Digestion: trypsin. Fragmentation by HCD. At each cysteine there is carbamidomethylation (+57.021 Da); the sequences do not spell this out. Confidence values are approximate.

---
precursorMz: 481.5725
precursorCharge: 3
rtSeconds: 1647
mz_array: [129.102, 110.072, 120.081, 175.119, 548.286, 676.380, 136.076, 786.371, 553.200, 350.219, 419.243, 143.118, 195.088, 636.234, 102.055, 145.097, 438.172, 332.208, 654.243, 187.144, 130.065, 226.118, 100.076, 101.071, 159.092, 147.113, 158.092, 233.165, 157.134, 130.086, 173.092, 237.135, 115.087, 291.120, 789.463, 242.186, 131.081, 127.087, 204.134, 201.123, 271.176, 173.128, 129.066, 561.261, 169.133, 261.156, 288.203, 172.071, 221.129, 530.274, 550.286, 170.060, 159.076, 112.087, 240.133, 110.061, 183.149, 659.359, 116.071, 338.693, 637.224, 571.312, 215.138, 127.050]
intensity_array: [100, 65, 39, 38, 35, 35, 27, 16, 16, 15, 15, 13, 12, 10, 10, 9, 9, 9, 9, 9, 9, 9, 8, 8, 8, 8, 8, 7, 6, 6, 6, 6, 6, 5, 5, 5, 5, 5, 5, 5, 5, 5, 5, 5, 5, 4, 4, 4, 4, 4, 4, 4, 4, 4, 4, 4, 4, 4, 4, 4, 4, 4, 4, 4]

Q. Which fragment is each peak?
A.
| m/z | ion |
|---|---|
| 175.119 | y1 +R |
| 288.203 | y2 +L |
| 419.243 | y3 +M |
| 548.286 | y4 +E |
| 676.380 | y5 +K |
| 338.693 | y5 2+ |
| 789.463 | y6 +I |
| 195.088 | b2 +HG |
| 438.172 | b4 +NE |
| 553.200 | b5 +D |
| 654.243 | b6 +T |
| 158.092 | y1-NH3 |
| 271.176 | y2-NH3 |
| 530.274 | y4-H2O |
| 659.359 | y5-NH3 |
| 291.120 | b3-H2O |
| 636.234 | b6-H2O |
| 637.224 | b6-NH3 |
| 102.055 | imm E |
| 110.072 | imm H |
| 112.087 | imm R-NH3 |

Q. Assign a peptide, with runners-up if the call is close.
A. HGNEDTIKEMLR (confidence 99%)

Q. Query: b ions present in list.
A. b2, b4, b5 and b6.

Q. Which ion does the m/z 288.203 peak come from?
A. The peak at m/z 288.203 is assigned to y2, which represents the last 2 residues (LR), charge 1+.